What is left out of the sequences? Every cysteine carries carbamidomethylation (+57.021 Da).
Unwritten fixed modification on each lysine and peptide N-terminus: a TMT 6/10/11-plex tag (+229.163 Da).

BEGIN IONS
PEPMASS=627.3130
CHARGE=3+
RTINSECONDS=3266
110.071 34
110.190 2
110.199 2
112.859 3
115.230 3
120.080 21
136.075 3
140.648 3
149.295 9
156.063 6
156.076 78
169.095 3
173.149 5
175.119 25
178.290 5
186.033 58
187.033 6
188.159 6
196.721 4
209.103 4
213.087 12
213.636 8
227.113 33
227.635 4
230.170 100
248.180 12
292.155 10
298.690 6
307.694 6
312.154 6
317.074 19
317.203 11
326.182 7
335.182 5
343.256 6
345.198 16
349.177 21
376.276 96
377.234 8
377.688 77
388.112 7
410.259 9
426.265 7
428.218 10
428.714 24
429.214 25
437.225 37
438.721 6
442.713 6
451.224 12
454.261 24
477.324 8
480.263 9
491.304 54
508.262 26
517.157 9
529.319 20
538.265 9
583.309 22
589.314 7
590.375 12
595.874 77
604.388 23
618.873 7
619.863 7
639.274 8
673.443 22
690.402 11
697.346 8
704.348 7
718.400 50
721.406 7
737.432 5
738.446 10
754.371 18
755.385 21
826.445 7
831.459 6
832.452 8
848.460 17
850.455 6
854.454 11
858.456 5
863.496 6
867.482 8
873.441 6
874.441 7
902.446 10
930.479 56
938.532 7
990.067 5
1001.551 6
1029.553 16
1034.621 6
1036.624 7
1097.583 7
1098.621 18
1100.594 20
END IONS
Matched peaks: 376.28 is y1; 491.30 is y2; 604.39 is y3; 848.46 is y5; 317.20 is b1; 454.26 is b2; 227.64 is b2²⁺; 583.31 is b3; 292.16 is b3²⁺; 697.35 is b4; 349.18 is b4²⁺; 754.37 is b5; 377.69 is b5²⁺; 451.22 is b6²⁺; 442.71 is b6-NH3²⁺; 426.27 is a2; 110.07 is immonium H; 120.08 is immonium F; 230.17 is tag ion
Shortlist: {"SHENGFMEDLDK": 0.99}
Modified residues: only the fixed ones
Elemental formula: C75[13C]8H128N18[15N]2O27S
Bonds covered: 10 of 11
Stretches of unproven order: E8-D9

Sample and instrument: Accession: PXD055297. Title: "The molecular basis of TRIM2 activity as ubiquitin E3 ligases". Species listed for the study: Homo sapiens and Mus musculus. The sample: method: TMT isobaric labelling, high pH reversed-phase fractionation, nanoLC-MS/MS DDA; fraction: fraction 7. The digesting enzyme was trypsin. Fragmentation technique: HCD.